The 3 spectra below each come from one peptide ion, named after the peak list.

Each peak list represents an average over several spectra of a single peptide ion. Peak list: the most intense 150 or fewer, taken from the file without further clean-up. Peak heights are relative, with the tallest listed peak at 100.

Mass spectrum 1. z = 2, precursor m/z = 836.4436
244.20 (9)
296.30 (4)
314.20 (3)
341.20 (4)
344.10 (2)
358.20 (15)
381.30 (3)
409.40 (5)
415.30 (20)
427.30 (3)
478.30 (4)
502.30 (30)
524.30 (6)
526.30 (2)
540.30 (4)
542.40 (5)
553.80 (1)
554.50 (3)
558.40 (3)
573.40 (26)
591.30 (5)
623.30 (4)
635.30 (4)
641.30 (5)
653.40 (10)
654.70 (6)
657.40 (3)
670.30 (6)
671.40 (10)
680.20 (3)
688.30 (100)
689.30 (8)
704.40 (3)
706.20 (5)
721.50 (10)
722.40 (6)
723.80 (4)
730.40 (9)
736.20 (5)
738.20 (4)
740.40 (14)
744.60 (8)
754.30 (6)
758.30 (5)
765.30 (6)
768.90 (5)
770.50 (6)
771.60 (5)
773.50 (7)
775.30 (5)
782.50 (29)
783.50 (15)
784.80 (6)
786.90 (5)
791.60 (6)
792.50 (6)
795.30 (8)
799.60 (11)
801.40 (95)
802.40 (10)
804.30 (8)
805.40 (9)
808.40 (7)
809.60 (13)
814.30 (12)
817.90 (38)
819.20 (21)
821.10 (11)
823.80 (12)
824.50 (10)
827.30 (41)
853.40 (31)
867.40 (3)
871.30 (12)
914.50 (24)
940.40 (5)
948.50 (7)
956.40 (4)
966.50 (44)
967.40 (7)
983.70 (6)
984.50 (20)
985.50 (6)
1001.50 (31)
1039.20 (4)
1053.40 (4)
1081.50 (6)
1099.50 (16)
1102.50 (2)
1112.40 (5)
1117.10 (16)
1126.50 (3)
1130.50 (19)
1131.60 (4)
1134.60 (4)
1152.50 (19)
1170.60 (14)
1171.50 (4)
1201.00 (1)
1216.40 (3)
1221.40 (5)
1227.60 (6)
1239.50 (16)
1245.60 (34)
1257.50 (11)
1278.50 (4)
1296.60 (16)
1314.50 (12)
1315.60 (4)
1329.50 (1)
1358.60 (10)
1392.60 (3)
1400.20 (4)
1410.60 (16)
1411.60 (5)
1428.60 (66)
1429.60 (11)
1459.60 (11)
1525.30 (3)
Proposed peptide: VLTIDESLIDASGNPK [near certain]
Fragment ions: 244.20 is y(2), 296.30 is b(3)-18, 314.20 is b(3), 341.20 is y(3)-17, 358.20 is y(3), 409.40 is b(4)-18, 415.30 is y(4), 427.30 is b(4), 502.30 is y(5), 524.30 is b(5)-18, 542.40 is b(5), 573.40 is y(6), 623.30 is y(12)(2+), 653.40 is b(6)-18, 670.30 is y(7)-18, 671.40 is b(6), 688.30 is y(7), 689.30 is y(7) 13C, 721.50 is y(14)-18(2+), 730.40 is a(7) or y(14)(2+), 740.40 is b(7)-18, 758.30 is b(7), 786.90 is y(15)(2+), 801.40 is y(8), 802.40 is y(8) 13C, 827.30 is precursor-18(2+), 853.40 is b(8)-18, 914.50 is y(9), 966.50 is b(9)-18, 967.40 is b(9)-18 13C, 984.50 is b(9) or y(10)-17, 1001.50 is y(10), 1081.50 is b(10)-18, 1099.50 is b(10), 1130.50 is y(11), 1131.60 is y(11) 13C, 1170.60 is b(11), 1171.50 is b(11) 13C, 1227.60 is y(12)-18, 1245.60 is y(12), 1257.50 is b(12), 1296.60 is b(13)-18, 1358.60 is y(13), 1428.60 is b(14), 1429.60 is b(14) 13C, 1459.60 is y(14)

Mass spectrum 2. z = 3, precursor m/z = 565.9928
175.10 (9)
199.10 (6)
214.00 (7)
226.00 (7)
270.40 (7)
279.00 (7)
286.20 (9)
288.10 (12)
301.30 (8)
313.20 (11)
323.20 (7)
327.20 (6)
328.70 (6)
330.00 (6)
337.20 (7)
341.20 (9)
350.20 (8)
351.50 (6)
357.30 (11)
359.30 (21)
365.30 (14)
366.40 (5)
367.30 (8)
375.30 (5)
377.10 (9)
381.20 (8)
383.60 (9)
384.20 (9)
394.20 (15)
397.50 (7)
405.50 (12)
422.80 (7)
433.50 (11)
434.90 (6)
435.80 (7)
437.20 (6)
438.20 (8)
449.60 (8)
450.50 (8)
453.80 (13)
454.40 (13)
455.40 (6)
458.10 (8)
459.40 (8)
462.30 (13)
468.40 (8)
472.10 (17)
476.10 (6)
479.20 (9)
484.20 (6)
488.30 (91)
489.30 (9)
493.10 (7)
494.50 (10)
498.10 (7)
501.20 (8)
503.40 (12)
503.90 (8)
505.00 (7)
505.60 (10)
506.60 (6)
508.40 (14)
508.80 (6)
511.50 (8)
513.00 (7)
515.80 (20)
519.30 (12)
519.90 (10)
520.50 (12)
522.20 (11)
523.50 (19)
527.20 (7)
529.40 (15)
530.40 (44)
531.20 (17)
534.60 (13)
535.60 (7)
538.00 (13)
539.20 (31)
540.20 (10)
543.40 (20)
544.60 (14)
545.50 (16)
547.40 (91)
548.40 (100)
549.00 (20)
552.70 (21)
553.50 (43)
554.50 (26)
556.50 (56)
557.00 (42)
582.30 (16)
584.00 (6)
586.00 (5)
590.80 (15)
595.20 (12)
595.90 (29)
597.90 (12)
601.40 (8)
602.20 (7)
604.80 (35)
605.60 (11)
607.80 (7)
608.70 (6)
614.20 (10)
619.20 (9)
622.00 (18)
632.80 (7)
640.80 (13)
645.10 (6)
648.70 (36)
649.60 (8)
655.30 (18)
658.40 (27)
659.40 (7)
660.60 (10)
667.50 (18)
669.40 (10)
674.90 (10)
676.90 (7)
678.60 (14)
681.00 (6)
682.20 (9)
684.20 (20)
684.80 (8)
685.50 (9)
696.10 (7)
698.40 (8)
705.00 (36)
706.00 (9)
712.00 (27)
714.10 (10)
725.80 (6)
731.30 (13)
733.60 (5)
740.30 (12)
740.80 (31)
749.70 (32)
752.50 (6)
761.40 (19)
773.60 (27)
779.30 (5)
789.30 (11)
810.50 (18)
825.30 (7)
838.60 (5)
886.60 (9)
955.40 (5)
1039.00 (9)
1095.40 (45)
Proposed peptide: VVAALLNELDGIEALR [near certain]
Fragment ions: 175.10 is y(1), 199.10 is b(2), 323.20 is b(4)-18, 341.20 is b(4) or y(3)-18, 359.30 is y(3), 454.40 is b(5), 462.30 is b(9)(2+), 488.30 is y(4), 489.30 is y(4) 13C, 508.40 is y(9)(2+), 519.90 is b(10)(2+), 548.40 is b(11)(2+), 601.40 is y(5), 604.80 is b(12)(2+), 622.00 is y(11)(2+), 658.40 is y(6), 659.40 is y(6) 13C, 669.40 is b(13)(2+) or y(12)-18(2+), 678.60 is y(12)(2+), 705.00 is b(14)(2+), 714.10 is y(13)(2+), 749.70 is y(14)(2+), 761.40 is b(15)(2+), 810.50 is b(8), 886.60 is y(8)

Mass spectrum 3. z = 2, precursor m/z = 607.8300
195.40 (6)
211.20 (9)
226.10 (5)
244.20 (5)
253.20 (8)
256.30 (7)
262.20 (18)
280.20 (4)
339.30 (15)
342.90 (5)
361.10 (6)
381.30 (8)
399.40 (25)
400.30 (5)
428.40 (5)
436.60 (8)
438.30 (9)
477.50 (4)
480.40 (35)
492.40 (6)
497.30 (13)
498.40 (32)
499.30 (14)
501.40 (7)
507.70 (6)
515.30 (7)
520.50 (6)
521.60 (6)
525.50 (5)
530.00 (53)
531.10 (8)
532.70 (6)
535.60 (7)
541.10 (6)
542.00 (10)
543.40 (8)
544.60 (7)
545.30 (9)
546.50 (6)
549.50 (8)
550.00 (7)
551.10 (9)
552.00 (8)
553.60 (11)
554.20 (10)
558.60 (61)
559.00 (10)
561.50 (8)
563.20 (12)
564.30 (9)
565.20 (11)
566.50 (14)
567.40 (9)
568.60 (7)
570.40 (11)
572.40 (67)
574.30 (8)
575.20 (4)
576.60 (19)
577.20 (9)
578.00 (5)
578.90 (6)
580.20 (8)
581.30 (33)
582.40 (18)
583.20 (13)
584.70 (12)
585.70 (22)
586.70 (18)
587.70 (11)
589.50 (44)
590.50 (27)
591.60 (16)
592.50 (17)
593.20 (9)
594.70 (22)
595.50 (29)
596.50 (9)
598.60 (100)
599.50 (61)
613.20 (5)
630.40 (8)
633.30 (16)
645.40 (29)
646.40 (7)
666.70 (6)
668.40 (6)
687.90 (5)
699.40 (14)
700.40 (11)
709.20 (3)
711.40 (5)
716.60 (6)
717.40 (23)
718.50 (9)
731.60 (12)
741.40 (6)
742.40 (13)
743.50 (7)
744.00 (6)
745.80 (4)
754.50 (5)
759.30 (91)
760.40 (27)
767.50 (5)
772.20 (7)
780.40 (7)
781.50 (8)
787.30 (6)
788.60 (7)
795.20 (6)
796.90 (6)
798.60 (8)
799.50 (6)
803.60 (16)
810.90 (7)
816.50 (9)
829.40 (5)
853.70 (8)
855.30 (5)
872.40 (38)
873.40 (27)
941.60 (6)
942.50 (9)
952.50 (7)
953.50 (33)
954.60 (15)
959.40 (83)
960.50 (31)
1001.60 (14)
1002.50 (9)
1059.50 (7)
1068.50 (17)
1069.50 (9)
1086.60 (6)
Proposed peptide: VGVSINFVHDK [near certain]
Fragment ions: 244.20 is y(2)-18, 256.30 is b(3), 262.20 is y(2), 438.30 is b(5)-18, 480.40 is y(8)(2+), 498.40 is y(4), 530.00 is y(9)(2+), 558.60 is y(10)(2+), 570.40 is b(6), 598.60 is precursor-18(2+), 645.40 is y(5), 646.40 is y(5) 13C, 699.40 is b(7)-18, 717.40 is b(7), 718.50 is b(7) 13C, 741.40 is y(6)-18, 759.30 is y(6), 760.40 is y(6) 13C, 816.50 is b(8), 872.40 is y(7), 873.40 is y(7) 13C, 942.50 is y(8)-17, 953.50 is b(9), 954.60 is b(9) 13C, 959.40 is y(8), 960.50 is y(8) 13C, 1068.50 is b(10), 1069.50 is b(10) 13C

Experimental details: Source organism: Schizosaccharomyces pombe. Fragmentation was done with CID. MS2 resolution: low (0.5 m/z tolerance).